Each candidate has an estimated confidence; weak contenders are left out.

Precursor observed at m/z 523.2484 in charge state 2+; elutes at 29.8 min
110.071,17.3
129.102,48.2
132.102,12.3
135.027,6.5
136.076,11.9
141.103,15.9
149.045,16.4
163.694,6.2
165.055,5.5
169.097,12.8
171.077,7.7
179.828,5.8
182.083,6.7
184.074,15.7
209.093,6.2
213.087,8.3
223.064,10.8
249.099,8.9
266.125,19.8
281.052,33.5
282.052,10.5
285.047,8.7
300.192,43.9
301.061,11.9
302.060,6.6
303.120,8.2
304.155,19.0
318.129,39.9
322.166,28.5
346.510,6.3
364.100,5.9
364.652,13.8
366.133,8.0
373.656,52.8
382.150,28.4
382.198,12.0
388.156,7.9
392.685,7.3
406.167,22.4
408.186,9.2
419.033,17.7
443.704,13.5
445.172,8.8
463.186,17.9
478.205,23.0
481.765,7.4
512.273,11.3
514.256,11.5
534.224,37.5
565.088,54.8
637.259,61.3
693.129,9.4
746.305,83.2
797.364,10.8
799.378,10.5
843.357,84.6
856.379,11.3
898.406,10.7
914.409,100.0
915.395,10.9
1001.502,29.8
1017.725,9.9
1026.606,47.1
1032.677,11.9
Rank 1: MHHQPDPAL
Posterior probability: 99%
Modifications: none
Chemical formula: C45H68N14O13S
Calculated monoisotopic mass: 1044.4811 Da
Mass error: +1.1 ppm
Explained intensity: 31%
Backbone bonds with an ion: 5 of 8
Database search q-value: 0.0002
Protein's organism: Homo sapiens
Identified fragments:
- y1, 132.102
- y3, 300.192
- y5, 512.273
- b3, 406.167
- b4, 534.224
- b6, 746.305
- b6^2, 373.656
- b7, 843.357
- b3-18, 388.156
- b6-18^2, 364.652
- int(HQPD), 478.205
- immonium H, 110.071

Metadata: The sample is from Homo sapiens. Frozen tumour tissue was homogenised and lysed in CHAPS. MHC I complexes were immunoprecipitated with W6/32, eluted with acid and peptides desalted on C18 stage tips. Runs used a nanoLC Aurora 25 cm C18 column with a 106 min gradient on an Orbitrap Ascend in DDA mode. Sample details: material: primary tumor tissue (colon); clinical group: colorectal adenocarcinoma; extract: HLA class I peptides (W6/32 immunoprecipitation). Sample preparation did not include digestion with a protease. The spectra were recorded on Orbitrap Ascend.